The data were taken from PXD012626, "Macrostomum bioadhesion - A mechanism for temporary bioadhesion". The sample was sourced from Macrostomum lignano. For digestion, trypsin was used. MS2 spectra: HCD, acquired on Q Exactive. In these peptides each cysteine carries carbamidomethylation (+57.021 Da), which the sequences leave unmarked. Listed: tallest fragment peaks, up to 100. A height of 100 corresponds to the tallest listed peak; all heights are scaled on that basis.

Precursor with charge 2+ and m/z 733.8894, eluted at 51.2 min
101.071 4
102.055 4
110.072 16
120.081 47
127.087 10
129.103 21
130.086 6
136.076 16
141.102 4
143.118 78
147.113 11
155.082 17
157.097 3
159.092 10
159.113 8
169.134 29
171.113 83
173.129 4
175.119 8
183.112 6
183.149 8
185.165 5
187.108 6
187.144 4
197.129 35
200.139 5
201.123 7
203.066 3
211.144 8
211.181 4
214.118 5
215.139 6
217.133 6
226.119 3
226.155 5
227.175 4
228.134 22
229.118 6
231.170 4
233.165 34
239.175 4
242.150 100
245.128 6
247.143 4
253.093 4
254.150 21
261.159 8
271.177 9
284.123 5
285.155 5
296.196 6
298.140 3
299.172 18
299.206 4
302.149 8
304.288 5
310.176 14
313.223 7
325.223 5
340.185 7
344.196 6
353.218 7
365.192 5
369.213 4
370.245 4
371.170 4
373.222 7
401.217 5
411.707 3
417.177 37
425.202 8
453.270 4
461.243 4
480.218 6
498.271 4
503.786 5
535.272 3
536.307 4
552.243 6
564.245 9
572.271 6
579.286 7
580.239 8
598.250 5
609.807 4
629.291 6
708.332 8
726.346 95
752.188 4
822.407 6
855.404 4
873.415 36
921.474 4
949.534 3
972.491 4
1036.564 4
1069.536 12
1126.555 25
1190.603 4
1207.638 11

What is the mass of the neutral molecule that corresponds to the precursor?
1465.764 Da, obtained as 2 × (m/z − 1.00728).

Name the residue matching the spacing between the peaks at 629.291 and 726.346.
The step is 97.055; proline (P) has residue mass 97.053 and matches it.

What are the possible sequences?
GLAVGPVFPGFDYK [very strong]

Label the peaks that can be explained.
y1 147.113, y2 310.176, y3 425.202, y4 572.271, y5 629.291, y6 726.346, y7 873.415, y8 972.491, y9 1069.536, y9^2+ 535.272, y10 1126.555, b2 171.113, b3 242.150, y1-H2O 129.103, y1-NH3 130.086, y6-H2O 708.332, y7-H2O 855.404, a2 143.118, GP-CO internal 127.087, GP internal 155.082, VG internal 157.097, PV-CO internal 169.134, PV internal 197.129, FP-CO internal 217.133, FP internal 245.128, VF internal 247.143, VGP internal 254.150, FPG internal 302.149, PVF internal 344.196, VGPV internal 353.218, GPVF internal 401.217, PGFD internal 417.177, PVFPG internal 498.271, PGFDY internal 580.239, immonium F 120.081, immonium Y 136.076
Probable co-eluting peptide: GAVHDVKDVLDSVL/2 at m/z 733.89, with b3 228.134, y2 231.170, b4 365.192, b5 480.218, b6 579.286, b8 822.407, b9 921.474